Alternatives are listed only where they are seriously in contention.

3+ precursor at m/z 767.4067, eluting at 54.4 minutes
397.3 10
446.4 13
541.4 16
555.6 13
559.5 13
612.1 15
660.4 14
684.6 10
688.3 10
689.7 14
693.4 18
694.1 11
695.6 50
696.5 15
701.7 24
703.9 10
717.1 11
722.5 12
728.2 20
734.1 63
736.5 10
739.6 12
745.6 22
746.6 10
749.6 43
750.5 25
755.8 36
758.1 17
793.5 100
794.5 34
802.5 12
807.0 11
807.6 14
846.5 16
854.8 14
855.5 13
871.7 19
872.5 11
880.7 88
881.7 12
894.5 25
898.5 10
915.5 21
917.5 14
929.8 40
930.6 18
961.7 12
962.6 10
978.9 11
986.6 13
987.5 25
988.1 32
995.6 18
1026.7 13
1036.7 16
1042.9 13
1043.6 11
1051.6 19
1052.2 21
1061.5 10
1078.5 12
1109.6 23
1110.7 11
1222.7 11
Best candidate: TPQDVFNLYLNTTPHLGTLR
Conf.: 0.99
Alternative assignments: nothing close
Modifications: none | Elemental formula: C104H162N28O31 | Monoisotopic mass: 2299.1961 Da | Mass error: +1.0 ppm | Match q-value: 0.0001 | Taxon: Chlamydomonas reinhardtii | Precursor neutral mass: 2299.198 Da | Order taken from the database: P14-H15, G17-R20
Peaks accounted for:
397.3 y7++
446.4 y4
541.4 b5 or y5-H2O
555.6 y10++
559.5 y5
612.1 y11++
660.4 a6
688.3 b6
693.4 y12++
703.9 b12++
734.1 y19+++
749.6 y13++
793.5 y7
794.5 y7 13C
802.5 b7
807.0 y14++
871.7 b15++ or y15-H2O++
880.7 y15++
894.5 y8
898.5 b8-NH3
915.5 b8
929.8 y16++
987.5 y17++
995.6 y9
1051.6 y18++
1061.5 b9-NH3
1078.5 b9
1109.6 y10
1110.7 y10 13C
1222.7 y11

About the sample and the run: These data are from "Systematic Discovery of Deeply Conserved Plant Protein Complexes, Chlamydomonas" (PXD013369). Organism of origin: Chlamydomonas reinhardtii. The proteins had been digested by trypsin. The spectra were recorded with CID fragmentation. MS2 resolution: low (0.5 m/z tolerance).